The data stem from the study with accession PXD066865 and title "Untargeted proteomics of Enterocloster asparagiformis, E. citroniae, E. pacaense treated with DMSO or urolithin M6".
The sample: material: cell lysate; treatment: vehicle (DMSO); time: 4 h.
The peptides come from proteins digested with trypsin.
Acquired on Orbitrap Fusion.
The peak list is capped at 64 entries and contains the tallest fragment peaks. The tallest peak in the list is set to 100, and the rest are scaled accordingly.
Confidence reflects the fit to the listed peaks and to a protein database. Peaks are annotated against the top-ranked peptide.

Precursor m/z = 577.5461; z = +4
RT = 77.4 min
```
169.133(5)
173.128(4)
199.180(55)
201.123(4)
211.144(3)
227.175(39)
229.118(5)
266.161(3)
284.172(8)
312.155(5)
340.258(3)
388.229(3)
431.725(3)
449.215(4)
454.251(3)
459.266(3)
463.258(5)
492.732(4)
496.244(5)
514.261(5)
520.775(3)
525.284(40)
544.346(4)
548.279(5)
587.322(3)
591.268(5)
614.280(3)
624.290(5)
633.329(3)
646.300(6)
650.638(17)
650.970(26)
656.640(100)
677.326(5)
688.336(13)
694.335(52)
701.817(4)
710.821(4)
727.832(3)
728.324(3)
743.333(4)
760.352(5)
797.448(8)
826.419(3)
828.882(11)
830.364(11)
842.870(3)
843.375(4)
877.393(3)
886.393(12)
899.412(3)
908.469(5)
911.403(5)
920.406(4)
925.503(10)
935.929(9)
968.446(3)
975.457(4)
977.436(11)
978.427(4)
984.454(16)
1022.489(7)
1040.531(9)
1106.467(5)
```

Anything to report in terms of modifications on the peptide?
Modifications to report: none.

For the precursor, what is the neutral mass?
The m/z less the proton mass (1.00728), all multiplied by 4, is 2306.155 Da.

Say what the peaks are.
284.172 [y2+ +HK], 514.261 [y4+ +TE], 743.333 [y6+ +ND], 830.364 [y7+ +S], 977.436 [y8+ +F], 1106.467 [y9+ +E], 646.300 [y11++ +GK], 710.821 [y12++ +E], 760.352 [y13++ +V], 828.882 [y14++ +H], 886.393 [y15++ +D], 591.268 [y15+++], 935.929 [y16++ +V], 624.290 [y16+++], 984.454 [y17++ +P], 656.640 [y17+++], 492.732 [y17++++], 694.335 [y18+++ +L], 227.175 [b2+ +LL], 340.258 [b3+ +L], 266.161 [y2-H2O+], 496.244 [y4-H2O+], 701.817 [y12-H2O++], 877.393 [y15-H2O++], 975.457 [y17-H2O++], 199.180 [a2+], 201.123 [VE-CO internal], 211.144 [LP internal], 229.118 [VE internal], 312.155 [PVD internal], 449.215 [PVDH internal], 548.279 [PVDHV internal], 677.326 [PVDHVE internal]

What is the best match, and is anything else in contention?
{"LLLPVDHVEGKEFSNDTEHK": "high, 99%"}